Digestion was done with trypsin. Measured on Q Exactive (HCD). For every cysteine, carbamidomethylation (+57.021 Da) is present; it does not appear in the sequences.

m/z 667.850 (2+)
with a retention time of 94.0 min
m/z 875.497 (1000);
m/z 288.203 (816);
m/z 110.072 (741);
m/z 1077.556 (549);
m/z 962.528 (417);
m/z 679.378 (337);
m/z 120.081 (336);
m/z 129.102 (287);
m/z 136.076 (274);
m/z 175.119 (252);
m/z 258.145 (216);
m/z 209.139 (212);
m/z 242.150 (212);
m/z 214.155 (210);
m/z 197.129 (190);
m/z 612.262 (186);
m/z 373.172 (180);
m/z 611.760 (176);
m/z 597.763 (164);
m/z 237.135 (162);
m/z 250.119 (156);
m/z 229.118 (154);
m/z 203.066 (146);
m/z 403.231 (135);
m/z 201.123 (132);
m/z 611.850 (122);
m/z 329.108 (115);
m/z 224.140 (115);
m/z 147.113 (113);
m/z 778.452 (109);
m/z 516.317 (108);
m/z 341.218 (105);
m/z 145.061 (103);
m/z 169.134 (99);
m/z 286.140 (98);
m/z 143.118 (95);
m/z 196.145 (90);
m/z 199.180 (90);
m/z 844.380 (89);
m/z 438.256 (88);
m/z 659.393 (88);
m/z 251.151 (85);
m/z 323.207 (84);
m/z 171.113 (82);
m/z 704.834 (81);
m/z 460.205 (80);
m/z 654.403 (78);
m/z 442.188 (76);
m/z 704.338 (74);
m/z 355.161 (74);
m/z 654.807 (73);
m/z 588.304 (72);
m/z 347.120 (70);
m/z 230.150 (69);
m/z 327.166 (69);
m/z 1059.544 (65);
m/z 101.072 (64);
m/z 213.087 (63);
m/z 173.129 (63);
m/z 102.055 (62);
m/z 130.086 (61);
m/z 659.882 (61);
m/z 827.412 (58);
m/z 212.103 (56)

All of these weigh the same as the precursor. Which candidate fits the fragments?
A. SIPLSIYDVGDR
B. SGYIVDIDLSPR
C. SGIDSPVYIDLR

The answer is SGIDSPVYIDLR, option C. Matched fragment ions of the b and y series: 2 for A, 2 for B and 14 for C.

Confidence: 99%
Peak identities: y1 = 175.119, y2 = 288.203, y3 = 403.231, y4 = 516.317, y5 = 679.378, y6 = 778.452, y7 = 875.497, y7++ = 438.256, y8 = 962.528, y9 = 1077.556, b2 = 145.061, b3 = 258.145, b4 = 373.172, b5 = 460.205, y9-H2O = 1059.544, b4-H2O = 355.161, b5-H2O = 442.188, a3 = 230.150, internal-GI-CO = 143.118, internal-PV-CO = 169.134, internal-GI = 171.113, internal-PV = 197.129, internal-ID-CO = 201.123, internal-DS = 203.066, internal-ID = 229.118, internal-GID = 286.140, internal-PVYID = 588.304, immonium Y = 136.076